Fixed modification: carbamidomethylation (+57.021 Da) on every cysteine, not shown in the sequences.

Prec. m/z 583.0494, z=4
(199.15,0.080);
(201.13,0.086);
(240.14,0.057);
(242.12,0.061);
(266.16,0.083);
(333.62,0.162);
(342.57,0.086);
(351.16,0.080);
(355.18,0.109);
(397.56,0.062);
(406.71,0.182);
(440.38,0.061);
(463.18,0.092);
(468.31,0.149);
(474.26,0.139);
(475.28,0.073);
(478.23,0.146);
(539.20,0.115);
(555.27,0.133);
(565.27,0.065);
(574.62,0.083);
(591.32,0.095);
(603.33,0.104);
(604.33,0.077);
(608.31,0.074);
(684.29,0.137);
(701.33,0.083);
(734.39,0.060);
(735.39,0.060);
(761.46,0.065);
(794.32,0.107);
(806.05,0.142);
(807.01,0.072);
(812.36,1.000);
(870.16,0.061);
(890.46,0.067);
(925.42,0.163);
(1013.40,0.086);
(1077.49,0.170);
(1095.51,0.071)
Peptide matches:
- KAYDLQSDNLYKSDLEWLK - good, 90%
Monoisotopic mass: 2328.1638 Da
Matched intensity: 36%
Bond coverage: 5 of 18
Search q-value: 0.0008
Measured neutral mass: 2328.168 Da
Stretches of unproven order: A2-D4, S7-K12, S13-K19
Annotation:
(199.15,0.080) ?;
(201.13,0.086) ?;
(240.14,0.057) ?;
(242.12,0.061) y2-H2O;
(266.16,0.083) ?;
(333.62,0.162) ?;
(342.57,0.086) ?;
(351.16,0.080) ?;
(355.18,0.109) ?;
(397.56,0.062) ?;
(406.71,0.182) ?;
(440.38,0.061) ?;
(463.18,0.092) ?;
(468.31,0.149) ?;
(474.26,0.139) ?;
(475.28,0.073) ?;
(478.23,0.146) b4;
(539.20,0.115) ?;
(555.27,0.133) ?;
(565.27,0.065) ?;
(574.62,0.083) ?;
(591.32,0.095) b5 or y9^2;
(603.33,0.104) ?;
(604.33,0.077) ?;
(608.31,0.074) ?;
(684.29,0.137) ?;
(701.33,0.083) b6-H2O;
(734.39,0.060) y18^3;
(735.39,0.060) ?;
(761.46,0.065) ?;
(794.32,0.107) ?;
(806.05,0.142) y13^2;
(807.01,0.072) ?;
(812.36,1.000) b14-H2O^2;
(870.16,0.061) y14^2;
(890.46,0.067) y7;
(925.42,0.163) ?;
(1013.40,0.086) ?;
(1077.49,0.170) ?;
(1095.51,0.071) ?

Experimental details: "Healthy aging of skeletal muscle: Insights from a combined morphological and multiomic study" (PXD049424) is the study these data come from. Sample species: Homo sapiens. Conditions of this sample: material: skeletal muscle biopsy; clinical group: healthy (no neuromuscular disorder); extract: whole tissue protein lysate, tryptic digest. The digest was prepared with trypsin. The instrument was Orbitrap Fusion Lumos, and the fragmentation method was HCD. Expect fragment mass errors of up to 0.5 m/z.